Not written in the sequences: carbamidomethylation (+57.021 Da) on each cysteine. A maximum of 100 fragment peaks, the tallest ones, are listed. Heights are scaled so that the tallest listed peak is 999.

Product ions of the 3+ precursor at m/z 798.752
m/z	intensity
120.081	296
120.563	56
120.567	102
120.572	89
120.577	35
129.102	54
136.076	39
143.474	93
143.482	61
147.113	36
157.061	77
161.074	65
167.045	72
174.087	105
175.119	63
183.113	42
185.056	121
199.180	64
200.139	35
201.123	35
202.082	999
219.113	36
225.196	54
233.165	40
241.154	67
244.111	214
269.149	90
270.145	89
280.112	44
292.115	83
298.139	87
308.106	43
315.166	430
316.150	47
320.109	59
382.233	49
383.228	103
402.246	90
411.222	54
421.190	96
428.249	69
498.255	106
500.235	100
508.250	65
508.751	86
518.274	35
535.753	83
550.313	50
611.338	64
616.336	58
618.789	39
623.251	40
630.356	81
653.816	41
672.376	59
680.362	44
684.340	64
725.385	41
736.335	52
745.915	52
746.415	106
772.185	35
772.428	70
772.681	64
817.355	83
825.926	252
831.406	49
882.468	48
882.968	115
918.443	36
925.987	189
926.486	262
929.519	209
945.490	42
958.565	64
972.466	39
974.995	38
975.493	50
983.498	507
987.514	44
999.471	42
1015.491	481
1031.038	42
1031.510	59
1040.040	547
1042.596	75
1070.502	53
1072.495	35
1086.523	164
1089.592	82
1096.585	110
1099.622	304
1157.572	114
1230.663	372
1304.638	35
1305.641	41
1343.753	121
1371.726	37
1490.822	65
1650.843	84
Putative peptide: SNILDSICFIM[+15.9949]GINK[+42.0470]LDNIR
Conf.: very low, 30%
Precursor neutral mass: 2393.234 Da
Fragment assignments: immonium F = 120.081 | a2 = 174.087 | y1 = 175.119 | b2-NH3 = 185.056 | b2 = 202.082 | b3-NH3 = 298.139 | b3 = 315.166 | int LDS = 316.150 | y3 = 402.246 | b4-NH3 = 411.222 | int ICF = 421.190 | b4 = 428.249 | y5 = 630.356 | b7-H2O = 725.385 | y12 2+ = 746.415 | y15 2+ = 926.486 | y16-H2O 2+ = 974.995 | y16-NH3 2+ = 975.493

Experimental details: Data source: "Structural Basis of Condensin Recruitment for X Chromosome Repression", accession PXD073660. organism=Caenorhabditis elegans. Sample conditions: treatment: BS3 cross-linking; dose: 0.5 mM BS3; extract: in-gel trypsin digest of cross-linked bands. Proteins were digested with trypsin. Instrument for these spectra: Orbitrap Ascend.